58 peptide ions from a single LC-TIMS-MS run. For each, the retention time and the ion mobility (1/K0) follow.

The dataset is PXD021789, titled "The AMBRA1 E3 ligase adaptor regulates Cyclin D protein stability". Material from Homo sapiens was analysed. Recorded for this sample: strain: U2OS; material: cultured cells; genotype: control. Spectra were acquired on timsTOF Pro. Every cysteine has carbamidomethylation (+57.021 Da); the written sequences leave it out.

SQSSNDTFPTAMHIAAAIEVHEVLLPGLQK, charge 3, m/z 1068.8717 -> 1/K0 1.252, RT 33.5 min
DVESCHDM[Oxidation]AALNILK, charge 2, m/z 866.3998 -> 1/K0 1.101, RT 18.2 min
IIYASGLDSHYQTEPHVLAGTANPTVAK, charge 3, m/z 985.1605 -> 1/K0 1.137, RT 20.0 min
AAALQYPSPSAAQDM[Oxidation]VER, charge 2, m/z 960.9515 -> 1/K0 1.148, RT 16.8 min
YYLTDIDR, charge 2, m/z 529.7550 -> 1/K0 0.899, RT 19.0 min
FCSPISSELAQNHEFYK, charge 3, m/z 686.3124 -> 1/K0 0.972, RT 21.6 min
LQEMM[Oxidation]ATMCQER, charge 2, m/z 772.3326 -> 1/K0 1.022, RT 11.5 min
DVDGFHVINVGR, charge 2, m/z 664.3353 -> 1/K0 0.958, RT 19.3 min
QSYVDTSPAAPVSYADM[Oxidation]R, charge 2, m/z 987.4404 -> 1/K0 1.152, RT 17.0 min
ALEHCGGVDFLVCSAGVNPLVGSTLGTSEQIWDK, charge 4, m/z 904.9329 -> 1/K0 1.101, RT 33.8 min
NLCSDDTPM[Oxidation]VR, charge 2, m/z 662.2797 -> 1/K0 0.940, RT 9.5 min
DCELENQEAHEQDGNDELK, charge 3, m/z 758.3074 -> 1/K0 0.916, RT 10.5 min
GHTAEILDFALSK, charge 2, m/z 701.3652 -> 1/K0 0.997, RT 22.6 min
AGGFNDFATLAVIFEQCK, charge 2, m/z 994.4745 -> 1/K0 1.134, RT 36.8 min
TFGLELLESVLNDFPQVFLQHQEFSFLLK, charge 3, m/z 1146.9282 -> 1/K0 1.154, RT 47.0 min
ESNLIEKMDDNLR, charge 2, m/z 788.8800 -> 1/K0 1.046, RT 24.5 min
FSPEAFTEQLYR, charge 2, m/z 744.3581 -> 1/K0 1.024, RT 25.0 min
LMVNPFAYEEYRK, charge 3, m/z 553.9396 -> 1/K0 0.859, RT 22.6 min
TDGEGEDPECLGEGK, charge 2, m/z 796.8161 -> 1/K0 1.000, RT 9.0 min
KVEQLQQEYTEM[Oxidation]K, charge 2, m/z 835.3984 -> 1/K0 1.067, RT 9.0 min
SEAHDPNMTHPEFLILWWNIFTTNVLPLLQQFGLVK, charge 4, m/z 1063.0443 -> 1/K0 1.050, RT 47.1 min
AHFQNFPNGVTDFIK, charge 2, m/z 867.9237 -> 1/K0 1.108, RT 23.3 min
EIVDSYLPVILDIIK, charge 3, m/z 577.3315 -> 1/K0 0.883, RT 41.3 min
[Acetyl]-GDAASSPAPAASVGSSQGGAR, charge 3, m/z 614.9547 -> 1/K0 0.887, RT 15.0 min
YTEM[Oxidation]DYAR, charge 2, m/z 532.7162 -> 1/K0 0.881, RT 5.1 min
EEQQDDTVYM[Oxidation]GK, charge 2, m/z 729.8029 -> 1/K0 0.960, RT 5.2 min
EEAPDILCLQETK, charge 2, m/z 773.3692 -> 1/K0 1.046, RT 20.6 min
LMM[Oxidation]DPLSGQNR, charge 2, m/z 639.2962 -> 1/K0 0.931, RT 13.8 min
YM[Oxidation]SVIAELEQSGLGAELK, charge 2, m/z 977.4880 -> 1/K0 1.184, RT 31.0 min
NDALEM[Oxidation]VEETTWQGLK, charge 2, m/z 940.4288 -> 1/K0 1.122, RT 25.7 min
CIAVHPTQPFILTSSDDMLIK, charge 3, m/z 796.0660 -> 1/K0 0.953, RT 27.6 min
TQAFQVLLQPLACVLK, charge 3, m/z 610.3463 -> 1/K0 0.905, RT 37.7 min
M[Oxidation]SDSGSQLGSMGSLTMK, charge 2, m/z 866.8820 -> 1/K0 1.072, RT 9.7 min
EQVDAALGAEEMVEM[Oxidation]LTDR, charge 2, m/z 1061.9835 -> 1/K0 1.222, RT 31.9 min
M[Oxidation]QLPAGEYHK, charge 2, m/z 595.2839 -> 1/K0 0.906, RT 6.6 min
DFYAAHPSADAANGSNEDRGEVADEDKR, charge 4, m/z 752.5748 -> 1/K0 0.989, RT 10.9 min
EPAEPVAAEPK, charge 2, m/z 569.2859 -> 1/K0 0.907, RT 7.7 min
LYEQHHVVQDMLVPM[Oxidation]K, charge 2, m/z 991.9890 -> 1/K0 1.210, RT 16.0 min
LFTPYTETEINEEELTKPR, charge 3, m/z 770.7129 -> 1/K0 1.015, RT 22.0 min
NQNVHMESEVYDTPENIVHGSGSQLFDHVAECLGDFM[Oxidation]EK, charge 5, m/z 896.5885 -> 1/K0 1.087, RT 31.1 min
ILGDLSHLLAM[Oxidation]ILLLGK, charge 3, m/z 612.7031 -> 1/K0 0.889, RT 45.9 min
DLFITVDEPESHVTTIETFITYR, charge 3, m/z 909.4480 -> 1/K0 1.047, RT 33.5 min
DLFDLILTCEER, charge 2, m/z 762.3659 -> 1/K0 1.028, RT 34.0 min
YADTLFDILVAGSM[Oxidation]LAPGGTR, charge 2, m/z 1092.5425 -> 1/K0 1.236, RT 38.7 min
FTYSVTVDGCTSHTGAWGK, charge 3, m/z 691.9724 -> 1/K0 0.888, RT 18.3 min
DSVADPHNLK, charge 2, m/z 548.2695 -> 1/K0 0.880, RT 5.7 min
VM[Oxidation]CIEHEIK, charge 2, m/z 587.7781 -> 1/K0 0.934, RT 7.5 min
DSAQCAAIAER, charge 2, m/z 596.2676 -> 1/K0 0.895, RT 7.0 min
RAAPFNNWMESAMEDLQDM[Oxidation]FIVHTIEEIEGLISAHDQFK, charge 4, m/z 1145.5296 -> 1/K0 1.263, RT 46.9 min
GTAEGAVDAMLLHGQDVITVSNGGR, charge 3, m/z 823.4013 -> 1/K0 1.096, RT 26.2 min
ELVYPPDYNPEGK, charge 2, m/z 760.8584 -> 1/K0 1.033, RT 17.6 min
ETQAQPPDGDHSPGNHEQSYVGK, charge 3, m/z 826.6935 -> 1/K0 0.942, RT 7.4 min
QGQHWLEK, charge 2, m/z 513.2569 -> 1/K0 0.877, RT 5.9 min
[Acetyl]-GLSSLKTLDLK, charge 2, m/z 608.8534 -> 1/K0 0.925, RT 20.8 min
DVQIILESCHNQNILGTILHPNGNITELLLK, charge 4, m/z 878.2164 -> 1/K0 1.083, RT 37.5 min
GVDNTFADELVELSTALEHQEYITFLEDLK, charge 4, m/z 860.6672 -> 1/K0 1.044, RT 46.9 min
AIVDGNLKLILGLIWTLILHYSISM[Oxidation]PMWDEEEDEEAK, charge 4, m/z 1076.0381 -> 1/K0 1.006, RT 47.1 min
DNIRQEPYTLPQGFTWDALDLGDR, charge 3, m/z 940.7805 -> 1/K0 1.024, RT 31.5 min